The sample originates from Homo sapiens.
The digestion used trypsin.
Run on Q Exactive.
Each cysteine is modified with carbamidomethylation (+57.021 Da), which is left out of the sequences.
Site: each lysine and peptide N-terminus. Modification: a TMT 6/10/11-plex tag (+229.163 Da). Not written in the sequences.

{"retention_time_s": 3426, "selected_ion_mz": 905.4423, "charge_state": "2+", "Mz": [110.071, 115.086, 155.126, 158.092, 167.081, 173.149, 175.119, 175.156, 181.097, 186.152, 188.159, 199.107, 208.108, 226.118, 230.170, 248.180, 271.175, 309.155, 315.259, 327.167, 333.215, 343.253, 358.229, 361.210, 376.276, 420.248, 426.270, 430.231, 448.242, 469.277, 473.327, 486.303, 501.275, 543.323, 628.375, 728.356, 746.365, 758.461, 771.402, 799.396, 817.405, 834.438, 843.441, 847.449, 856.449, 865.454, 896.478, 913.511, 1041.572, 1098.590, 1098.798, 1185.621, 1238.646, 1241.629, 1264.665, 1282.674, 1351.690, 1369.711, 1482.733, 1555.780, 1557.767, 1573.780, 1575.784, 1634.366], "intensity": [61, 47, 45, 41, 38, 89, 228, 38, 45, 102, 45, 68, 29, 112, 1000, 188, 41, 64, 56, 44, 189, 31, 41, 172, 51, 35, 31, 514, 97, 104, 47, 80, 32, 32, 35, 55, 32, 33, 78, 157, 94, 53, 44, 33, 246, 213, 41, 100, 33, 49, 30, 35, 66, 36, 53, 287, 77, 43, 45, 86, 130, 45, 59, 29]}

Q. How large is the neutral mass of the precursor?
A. 1808.870 Da, from (m/z − 1.00728) × 2.

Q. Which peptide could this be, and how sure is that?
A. MS(+79.97)PSGGAPQTTPTLR
How sure: 0.99
Alternatives: nothing close

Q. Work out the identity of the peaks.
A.
mz,ion
175.119,y1
486.303,y4
913.511,y8
1041.572,y10
1098.590,y11
1185.621,y12
1282.674,y13
361.210,b1
158.092,y1-NH3
271.175,y2-NH3
469.277,y4-NH3
896.478,y8-NH3
1264.665,y13-H2O
1351.690,y14-H3PO4
430.231,b2-H3PO4
728.356,b6-H3PO4
799.396,b7-H3PO4
333.215,a1
856.449,precursor-H3PO4^2
181.097,internal TP-H2O
199.107,internal TP
226.118,internal PQ
309.155,internal PQT-H2O
327.167,internal PQT
230.170,cleaved tag

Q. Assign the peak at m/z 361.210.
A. At m/z 361.210 the ion is b1, which denotes the first residue (M), charge 1+.

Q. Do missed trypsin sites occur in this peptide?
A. It has none.